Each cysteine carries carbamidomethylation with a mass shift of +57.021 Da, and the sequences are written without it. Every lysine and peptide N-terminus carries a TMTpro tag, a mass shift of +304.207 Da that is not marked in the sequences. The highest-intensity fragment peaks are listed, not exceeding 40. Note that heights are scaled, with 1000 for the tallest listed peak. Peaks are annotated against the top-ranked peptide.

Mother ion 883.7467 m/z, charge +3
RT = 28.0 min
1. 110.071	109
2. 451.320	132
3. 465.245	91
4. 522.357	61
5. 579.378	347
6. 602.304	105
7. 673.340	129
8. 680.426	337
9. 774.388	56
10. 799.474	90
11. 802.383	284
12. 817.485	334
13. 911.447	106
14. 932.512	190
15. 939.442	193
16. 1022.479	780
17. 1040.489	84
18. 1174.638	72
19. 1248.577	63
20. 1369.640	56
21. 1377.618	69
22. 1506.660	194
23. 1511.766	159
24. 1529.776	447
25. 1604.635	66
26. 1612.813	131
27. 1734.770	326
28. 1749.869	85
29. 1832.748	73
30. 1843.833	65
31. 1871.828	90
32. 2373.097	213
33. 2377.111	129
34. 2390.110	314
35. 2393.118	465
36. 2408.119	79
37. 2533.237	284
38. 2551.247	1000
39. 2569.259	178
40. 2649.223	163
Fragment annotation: b_6-H3PO4 at 1022.479, y_11 at 1529.776, y_3 at 579.378, y_4 at 680.426, y_5 at 817.485, b_12-H3PO4 at 1734.770, b_4 at 802.383, b_10-H3PO4 at 1506.660, b_5 at 939.442, y_6 at 932.512, prec at 2649.223, y_11-H2O at 1511.766, y_1 at 451.320, y_12-H3PO4 at 1612.813, b_3 at 673.340, immonium H at 110.071, a_5 at 911.447, b_2 at 602.304, b_1 at 465.245, y_5-H2O at 799.474, b_13-H3PO4 at 1871.828, y_13-H3PO4 at 1749.869, b_12 at 1832.748, y_8 at 1174.638, b_9-H3PO4 at 1377.618, b_10 at 1604.635, b_8-H3PO4 at 1248.577, y_2 at 522.357, a_4 at 774.388
First choice: CHAEHT[+79.9663]PEEEIDHTGAK (80%)

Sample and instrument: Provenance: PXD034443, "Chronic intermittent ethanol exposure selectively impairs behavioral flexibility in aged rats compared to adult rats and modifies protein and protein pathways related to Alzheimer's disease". Species: Rattus norvegicus. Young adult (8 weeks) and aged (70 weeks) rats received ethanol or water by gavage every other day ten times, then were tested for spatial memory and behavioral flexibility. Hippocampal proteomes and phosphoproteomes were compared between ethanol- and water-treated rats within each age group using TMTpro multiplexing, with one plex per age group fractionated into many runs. The sample: material: hippocampus; time: aged (70 weeks old at start); tmt mix: ethanol gavage and water gavage rats; fraction: 3. Proteins were cut into peptides with trypsin. The spectra were recorded on Q Exactive HF.